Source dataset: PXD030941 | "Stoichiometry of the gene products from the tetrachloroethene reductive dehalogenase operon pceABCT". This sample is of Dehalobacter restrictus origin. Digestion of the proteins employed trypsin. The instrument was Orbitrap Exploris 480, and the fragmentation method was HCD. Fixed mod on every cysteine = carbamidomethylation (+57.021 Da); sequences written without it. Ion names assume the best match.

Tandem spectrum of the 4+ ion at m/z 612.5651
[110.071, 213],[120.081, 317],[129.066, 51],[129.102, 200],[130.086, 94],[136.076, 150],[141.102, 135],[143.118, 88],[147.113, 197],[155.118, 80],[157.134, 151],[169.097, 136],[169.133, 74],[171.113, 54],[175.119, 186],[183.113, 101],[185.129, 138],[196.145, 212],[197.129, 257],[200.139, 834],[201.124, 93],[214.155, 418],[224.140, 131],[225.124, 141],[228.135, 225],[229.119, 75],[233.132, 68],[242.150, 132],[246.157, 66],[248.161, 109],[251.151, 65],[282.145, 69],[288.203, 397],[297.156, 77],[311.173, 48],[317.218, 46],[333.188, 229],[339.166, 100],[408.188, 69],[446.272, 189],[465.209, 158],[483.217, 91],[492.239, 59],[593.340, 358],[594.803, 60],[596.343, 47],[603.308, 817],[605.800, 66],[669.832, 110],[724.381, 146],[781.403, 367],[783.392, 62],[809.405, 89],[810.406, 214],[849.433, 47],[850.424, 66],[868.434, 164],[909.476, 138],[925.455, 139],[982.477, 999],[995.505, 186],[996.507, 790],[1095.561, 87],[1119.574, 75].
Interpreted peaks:
y1 +K	147.11
y2 +T	248.16
y8	849.43
y9 +F	996.51
b2 +HL	251.15
b8 2+	492.24
b10 2+ +IN	605.80
b11 2+ +Q	669.83
y1-H2O	129.10
y1-NH3	130.09
y13-NH3 2+	724.38
imm H	110.07
imm F	120.08
Rank 1: HLHLSEEHINQLFGENSTLTK
Match confidence: 0.90
Elemental formula: C107H167N31O35
Monoisotopic mass: 2446.2241 Da
Precursor mass error: +2.9 ppm
Share of listed intensity explained: 21%
Bond coverage: 8 of 20
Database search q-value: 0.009
Order not fixed by the main ion series: H1-L2, H3-H8, I9-N10, G14-L19